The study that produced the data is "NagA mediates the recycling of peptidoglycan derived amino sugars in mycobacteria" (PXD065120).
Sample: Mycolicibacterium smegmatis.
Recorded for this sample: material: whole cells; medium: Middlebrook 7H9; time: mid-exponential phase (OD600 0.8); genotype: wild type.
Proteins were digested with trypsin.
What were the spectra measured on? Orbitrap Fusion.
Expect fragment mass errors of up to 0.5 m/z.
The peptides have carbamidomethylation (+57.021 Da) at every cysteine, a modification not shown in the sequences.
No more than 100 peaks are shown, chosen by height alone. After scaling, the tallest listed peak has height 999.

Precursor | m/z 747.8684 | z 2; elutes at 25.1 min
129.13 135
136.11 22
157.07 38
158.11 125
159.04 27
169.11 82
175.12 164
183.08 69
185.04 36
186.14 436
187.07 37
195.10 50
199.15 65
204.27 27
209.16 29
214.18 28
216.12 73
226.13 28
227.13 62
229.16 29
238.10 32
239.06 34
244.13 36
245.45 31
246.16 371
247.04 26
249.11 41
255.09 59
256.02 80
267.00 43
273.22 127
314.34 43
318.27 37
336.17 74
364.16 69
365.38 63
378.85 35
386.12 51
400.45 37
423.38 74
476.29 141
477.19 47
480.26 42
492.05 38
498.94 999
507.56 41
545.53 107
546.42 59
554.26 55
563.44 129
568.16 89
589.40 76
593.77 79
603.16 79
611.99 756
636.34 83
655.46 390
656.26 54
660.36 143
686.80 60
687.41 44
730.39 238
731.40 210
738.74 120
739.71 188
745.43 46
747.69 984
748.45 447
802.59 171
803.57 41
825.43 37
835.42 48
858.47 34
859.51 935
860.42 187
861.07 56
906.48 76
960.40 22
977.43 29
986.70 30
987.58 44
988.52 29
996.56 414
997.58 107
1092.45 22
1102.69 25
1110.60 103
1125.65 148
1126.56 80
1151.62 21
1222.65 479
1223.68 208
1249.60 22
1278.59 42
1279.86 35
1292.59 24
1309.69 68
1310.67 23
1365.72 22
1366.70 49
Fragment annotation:
175.12  y1
246.16  y2
476.29  y4
589.40  y5
660.36  y6
731.40  y7
802.59  y8
859.51  y9
996.56  y10
498.94  y10++
1125.65  y11
563.44  y11++
1222.65  y12
611.99  y12++
1309.69  y13
655.46  y13++
186.14  b2
273.22  b3
636.34  b6
835.42  b9
906.48  b10
1249.60  b13
229.16  y2-NH3
169.11  b2-NH3
255.09  b3-H2O
256.02  b3-NH3
158.11  a2 or y1-NH3
738.74  precursor-H2O++
739.71  precursor-NH3++
477.19  y4 M+1
803.57  y8 M+1
860.42  y9 M+1
997.58  y10 M+1
1126.56  y11 M+1
1223.68  y12 M+1
1310.67  y13 M+1
Call: NASPEHGAAALTEAR (confidence 99%)
Mods: none | Chemical formula: C61H99N21O23 | Explained intensity: 63% | Bonds covered: 12 of 14 | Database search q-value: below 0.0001 | Taxon: Mycolicibacterium smegmatis | Observed mass: 1493.722 Da